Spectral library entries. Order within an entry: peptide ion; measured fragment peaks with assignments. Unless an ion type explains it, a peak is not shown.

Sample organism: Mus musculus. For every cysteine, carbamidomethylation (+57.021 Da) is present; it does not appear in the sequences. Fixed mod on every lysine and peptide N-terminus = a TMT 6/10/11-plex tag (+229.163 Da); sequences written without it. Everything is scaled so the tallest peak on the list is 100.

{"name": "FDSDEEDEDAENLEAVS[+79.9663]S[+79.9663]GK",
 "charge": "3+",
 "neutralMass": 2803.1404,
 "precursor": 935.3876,
 "x": [230.171, 360.104, 376.277, 377.239, 433.298, 492.267, 502.319, 579.299, 669.320, 694.326, 795.374, 823.369, 924.418, 952.412, 1049.429, 1067.439, 1196.481, 1293.499, 1311.509, 1382.546],
 "abundance": [100, 14, 37, 11, 30, 33, 13, 13, 7, 69, 10, 54, 10, 49, 8, 52, 14, 7, 38, 10],
 "assignment": ["whole tag", "int(DED)", "y1", "b1", "y2", "b2", "y3-98", "b3", "y4-98", "b4", "a5", "b5", "a6", "b6", "b7-18", "b7", "b8", "b9-18", "b9", "b10"]}
Confidence: 0.99